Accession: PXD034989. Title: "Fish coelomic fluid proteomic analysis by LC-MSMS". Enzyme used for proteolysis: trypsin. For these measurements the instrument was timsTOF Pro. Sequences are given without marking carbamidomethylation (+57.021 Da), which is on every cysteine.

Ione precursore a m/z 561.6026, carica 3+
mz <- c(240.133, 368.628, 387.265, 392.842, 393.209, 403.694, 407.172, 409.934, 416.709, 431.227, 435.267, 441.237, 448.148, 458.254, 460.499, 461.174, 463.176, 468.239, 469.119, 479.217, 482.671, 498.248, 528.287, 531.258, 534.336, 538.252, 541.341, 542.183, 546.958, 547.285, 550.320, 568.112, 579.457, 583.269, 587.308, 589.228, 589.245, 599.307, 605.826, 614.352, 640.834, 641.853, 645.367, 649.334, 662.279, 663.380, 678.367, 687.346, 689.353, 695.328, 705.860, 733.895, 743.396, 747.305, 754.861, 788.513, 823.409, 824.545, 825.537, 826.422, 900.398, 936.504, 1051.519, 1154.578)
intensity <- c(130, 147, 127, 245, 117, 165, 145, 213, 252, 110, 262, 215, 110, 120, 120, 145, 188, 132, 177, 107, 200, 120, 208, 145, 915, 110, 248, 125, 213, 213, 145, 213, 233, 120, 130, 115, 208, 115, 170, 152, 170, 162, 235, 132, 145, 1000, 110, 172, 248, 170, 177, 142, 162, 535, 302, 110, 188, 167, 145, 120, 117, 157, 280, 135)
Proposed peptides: {"SADEKTDLCEVIFR": 0.99}
Monoisotopic mass: 1681.7981 Da; Precursor error: -7.2 ppm; Intensity explained: 30%; Bonds covered: 7 of 13; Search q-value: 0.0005; Source protein: Zinc finger CCCH domain-containing protein 13-like (LOC113065217, A0A6P6M6S0); Observed mass: 1681.786 Da; Order not shown by the fragments: S1-E4, K5-T6, I12-R14
Fragment matches: y5 = 663.380, y4 = 534.336, b7 = 747.305, y8 = 1051.519, y3 = 435.267, y5-H2O = 645.367, y6 = 823.409, y10 2+ = 640.834, y6-NH3 2+ = 403.694